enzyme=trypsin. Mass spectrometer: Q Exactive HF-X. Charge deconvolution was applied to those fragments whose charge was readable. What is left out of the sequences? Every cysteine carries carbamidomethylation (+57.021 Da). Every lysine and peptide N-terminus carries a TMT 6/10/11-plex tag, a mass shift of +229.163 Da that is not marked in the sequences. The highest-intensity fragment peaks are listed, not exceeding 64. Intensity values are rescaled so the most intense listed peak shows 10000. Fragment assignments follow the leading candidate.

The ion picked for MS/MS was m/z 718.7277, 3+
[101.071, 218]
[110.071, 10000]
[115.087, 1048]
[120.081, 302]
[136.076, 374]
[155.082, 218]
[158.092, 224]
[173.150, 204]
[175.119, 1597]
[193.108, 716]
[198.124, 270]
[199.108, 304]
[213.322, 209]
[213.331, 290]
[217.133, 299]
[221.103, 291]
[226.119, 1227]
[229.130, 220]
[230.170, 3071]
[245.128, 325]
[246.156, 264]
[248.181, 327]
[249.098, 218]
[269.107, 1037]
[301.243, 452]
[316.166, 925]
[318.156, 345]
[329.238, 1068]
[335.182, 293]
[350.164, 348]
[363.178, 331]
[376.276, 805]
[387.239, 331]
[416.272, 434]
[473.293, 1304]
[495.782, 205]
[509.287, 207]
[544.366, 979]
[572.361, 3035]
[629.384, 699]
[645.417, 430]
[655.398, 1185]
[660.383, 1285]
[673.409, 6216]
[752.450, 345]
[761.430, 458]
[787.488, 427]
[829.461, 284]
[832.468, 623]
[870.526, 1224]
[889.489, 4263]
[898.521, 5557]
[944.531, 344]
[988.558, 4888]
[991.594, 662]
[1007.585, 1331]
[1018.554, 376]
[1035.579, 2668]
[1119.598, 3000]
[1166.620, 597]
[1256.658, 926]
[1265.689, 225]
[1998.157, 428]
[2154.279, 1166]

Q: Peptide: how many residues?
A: Number of residues: 19.

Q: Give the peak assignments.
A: y(1) +R at 175.119, y(2) +A at 246.156, y(6) at 660.383, y(7) +T at 761.430, y(8) +A at 832.468, y(9) +G at 889.489, y(10) +V at 988.558, y(11) +M at 1119.598, y(12) +H at 1256.658, b(1) +V at 329.238, b(2) +S at 416.272, b(3) +G at 473.293, b(4) +V at 572.361, b(5) +T at 673.409, b(7) +PQ at 898.521, b(8) +H at 1035.579, b(9) +M at 1166.620, b(10) +V at 1265.689, y(1)-NH3 at 158.092, y(2)-NH3 at 229.130, b(5)-H2O at 655.398, b(6)-H2O at 752.450, b(8)-NH3 at 1018.554, b(8)-H2O++ at 509.287, a(1) at 301.243, a(4) at 544.366, a(5) at 645.417, a(7) at 870.526, a(8) at 1007.585, int. PQ-CO at 198.124, int. TP at 199.108, int. PF-CO at 217.133, int. PQ at 226.119, int. PF at 245.128, int. HM at 269.107, int. PFA at 316.166, int. PQH at 363.178, Imm-Q at 101.071, Imm-H at 110.071, Imm-F at 120.081, whole tag at 230.170

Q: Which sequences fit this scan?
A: VSGVTPQHMVGATPFAVAR (0.99)

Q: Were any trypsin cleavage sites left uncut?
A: The peptide contains none.